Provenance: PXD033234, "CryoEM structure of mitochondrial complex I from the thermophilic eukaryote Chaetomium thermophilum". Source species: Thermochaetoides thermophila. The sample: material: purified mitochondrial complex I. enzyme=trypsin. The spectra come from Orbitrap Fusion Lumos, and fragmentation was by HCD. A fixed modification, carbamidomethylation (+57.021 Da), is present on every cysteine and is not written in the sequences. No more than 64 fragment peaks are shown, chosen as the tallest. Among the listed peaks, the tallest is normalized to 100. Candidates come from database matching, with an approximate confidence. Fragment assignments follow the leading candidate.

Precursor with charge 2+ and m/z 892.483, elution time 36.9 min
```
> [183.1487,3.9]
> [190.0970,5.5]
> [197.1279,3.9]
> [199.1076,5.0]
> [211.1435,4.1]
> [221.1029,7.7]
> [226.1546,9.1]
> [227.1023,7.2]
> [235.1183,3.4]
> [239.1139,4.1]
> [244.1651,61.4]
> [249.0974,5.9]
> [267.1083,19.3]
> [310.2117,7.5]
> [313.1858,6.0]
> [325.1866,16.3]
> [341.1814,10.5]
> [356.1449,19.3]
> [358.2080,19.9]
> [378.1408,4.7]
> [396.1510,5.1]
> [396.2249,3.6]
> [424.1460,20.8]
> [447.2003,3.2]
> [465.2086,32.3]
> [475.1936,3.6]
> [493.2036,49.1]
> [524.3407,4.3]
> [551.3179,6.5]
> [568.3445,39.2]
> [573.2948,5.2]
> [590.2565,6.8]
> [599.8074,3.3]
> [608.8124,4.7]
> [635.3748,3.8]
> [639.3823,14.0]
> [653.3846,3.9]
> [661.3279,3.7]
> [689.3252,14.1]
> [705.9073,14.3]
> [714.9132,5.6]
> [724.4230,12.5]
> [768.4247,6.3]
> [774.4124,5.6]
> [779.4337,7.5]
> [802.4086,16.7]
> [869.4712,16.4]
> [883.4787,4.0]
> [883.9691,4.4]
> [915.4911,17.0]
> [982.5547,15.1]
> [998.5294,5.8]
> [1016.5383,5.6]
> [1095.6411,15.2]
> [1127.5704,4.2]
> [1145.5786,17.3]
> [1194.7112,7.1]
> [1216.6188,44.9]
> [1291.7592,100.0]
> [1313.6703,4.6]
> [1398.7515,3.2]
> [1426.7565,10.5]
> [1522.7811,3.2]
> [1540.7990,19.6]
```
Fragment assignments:
y2 +PK 244.1651
y3 +N 358.2080
y5 +PI 568.3445
y6 +A 639.3823
y7 +E 768.4247
y8 +T 869.4712
y9 +L 982.5547
y10 +L 1095.6411
y11 +V 1194.7112
y12 +P 1291.7592
y13++ +H 714.9132
y14++ +E 779.4337
b2 +PE 227.1023
b3 +E 356.1449
b4 +H 493.2036
b5 +P 590.2565
b6 +V 689.3252
b7 +L 802.4086
b8 +L 915.4911
b9 +T 1016.5383
b10 +E 1145.5786
b10++ 573.2948
b11 +A 1216.6188
b11++ 608.8124
b12 +P 1313.6703
b13 +I 1426.7565
b14 +N 1540.7990
y2-H2O 226.1546
y3-NH3 341.1814
y5-NH3 551.3179
y13-H2O++ 705.9073
b4-H2O 475.1936
b9-H2O 998.5294
b10-H2O 1127.5704
b11-H2O++ 599.8074
b14-H2O 1522.7811
a2 199.1076
a4 465.2086
a6 661.3279
a7 774.4124
parent-H2O++ 883.4787
parent-NH3++ 883.9691
int(PI-CO) 183.1487
int(PV) 197.1279
int(PI) 211.1435
int(HP) 235.1183
int(EH-CO) 239.1139
int(EH-H2O) 249.0974
int(EH) 267.1083
int(PVL) 310.2117
int(PIN) 325.1866
int(EEH-H2O) 378.1408
int(EEH) 396.1510
int(APIN) 396.2249
int(PVLLT) 524.3407
int(PVLLTE) 653.3846
Possible sequences: {"PEEHPVLLTEAPINPK": "99%"}
Modified residues: none; Chemical formula: C81H130N20O25; Specificity: one end was not made by the enzyme; Order not fixed by the main ion series: P1-E2, P15-K16